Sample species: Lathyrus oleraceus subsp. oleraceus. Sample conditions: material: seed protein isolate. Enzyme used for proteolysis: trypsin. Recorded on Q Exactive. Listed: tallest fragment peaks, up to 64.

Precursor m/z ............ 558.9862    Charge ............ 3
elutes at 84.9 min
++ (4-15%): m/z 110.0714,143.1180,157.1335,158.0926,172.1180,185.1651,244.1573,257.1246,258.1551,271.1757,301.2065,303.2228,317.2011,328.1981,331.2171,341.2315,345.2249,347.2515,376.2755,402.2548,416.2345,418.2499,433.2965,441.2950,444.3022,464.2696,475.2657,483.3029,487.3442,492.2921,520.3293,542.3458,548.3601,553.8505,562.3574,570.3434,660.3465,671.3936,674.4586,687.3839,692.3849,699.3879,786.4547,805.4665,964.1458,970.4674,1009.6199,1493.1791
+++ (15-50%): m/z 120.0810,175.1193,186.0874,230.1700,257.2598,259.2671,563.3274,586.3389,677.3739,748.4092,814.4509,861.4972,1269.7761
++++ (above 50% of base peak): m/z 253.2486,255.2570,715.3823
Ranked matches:
* (+229.16)-ATPSEVLANAFGLR	firm, 99%
Modifications: a TMT 6/10/11-plex tag on the N-terminus; Calculated mass: 1673.9304 Da; Precursor error: +3.8 ppm; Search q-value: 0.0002; Neutral mass: 1673.937 Da; Order not shown by the fragments: P3-S4, G12-L13
Peak assignments: 175.12 y(1), 345.22 y(3), 492.29 y(4), 563.33 y(5), 677.37 y(6), 748.41 y(7), 861.50 y(8), 301.21 b(1), 402.25 b(2), 586.34 b(4), 715.38 b(5), 814.45 b(6), 158.09 y(1)-NH3, 271.18 y(2)-NH3, 328.20 y(3)-NH3, 475.27 y(4)-NH3, 660.35 y(6)-NH3, 687.38 a(5), 786.45 a(6), 186.09 int(AN), 257.12 int(ANA), 120.08 imm. F, 230.17 intact tag